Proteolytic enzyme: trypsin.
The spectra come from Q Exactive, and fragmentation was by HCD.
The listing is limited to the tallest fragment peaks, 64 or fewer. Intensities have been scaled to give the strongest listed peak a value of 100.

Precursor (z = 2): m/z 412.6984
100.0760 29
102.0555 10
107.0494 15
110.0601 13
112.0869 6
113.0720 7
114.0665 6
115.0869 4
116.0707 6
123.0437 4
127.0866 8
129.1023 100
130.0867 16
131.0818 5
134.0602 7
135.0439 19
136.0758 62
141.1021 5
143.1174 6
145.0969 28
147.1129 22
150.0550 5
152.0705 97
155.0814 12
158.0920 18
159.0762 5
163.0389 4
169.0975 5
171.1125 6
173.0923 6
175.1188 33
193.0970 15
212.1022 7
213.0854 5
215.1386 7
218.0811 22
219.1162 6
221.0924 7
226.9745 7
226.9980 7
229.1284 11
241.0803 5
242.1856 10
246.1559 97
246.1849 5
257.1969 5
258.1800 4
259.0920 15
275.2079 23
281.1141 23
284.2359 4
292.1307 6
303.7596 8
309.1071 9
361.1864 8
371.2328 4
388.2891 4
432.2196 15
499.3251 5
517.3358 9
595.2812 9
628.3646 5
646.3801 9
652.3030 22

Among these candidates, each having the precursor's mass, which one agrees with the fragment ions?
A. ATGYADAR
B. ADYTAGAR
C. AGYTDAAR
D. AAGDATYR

A
b and y ions with a match: 7 for A, 2 for B, 4 for C and 1 for D.

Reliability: 0.99
Marked peaks: Imm-R-NH3 at 112.0869 | Imm-Y at 136.0758 | a2 at 145.0969 | b2-H2O at 155.0814 | y1-NH3 at 158.0920 | b2 at 173.0923 | y1 at 175.1188 | b3-H2O at 212.1022 | y2-NH3 at 229.1284 | y2 at 246.1559 | int. GYA at 292.1307 | y3 at 361.1864 | y4 at 432.2196 | y5 at 595.2812 | y6 at 652.3030